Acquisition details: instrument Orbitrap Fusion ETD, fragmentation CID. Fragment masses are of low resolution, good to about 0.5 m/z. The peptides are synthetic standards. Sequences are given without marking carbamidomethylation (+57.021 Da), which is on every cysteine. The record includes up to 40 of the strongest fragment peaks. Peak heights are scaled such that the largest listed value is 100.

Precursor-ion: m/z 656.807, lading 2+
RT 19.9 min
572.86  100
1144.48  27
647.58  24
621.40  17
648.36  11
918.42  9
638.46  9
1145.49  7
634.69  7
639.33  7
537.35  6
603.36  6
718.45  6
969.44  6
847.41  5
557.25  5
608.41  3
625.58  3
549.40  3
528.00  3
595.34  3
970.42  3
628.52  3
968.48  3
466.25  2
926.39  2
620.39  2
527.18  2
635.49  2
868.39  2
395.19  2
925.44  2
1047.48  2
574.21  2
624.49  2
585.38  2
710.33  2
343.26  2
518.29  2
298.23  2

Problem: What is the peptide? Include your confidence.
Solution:
  PAPEAEDEEVAR [0.99]

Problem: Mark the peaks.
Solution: y5 603.36, y6 718.45, y7 847.41, y8 918.42, y10 1144.48, y10^2 572.86, y11^2 608.41, b4 395.19, b5 466.25, b6 595.34, b7 710.33, b9 968.48, y5-18 585.38, precursor-18^2 647.58, y10 13C 1145.49

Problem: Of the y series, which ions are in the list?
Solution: y5, y6, y7, y8, y10 and y11.

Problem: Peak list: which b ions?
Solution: b4, b5, b6, b7 and b9.

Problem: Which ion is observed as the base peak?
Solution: At m/z 572.86: y10^2, corresponding to the last 10 residues (PEAEDEEVAR), charge 2+.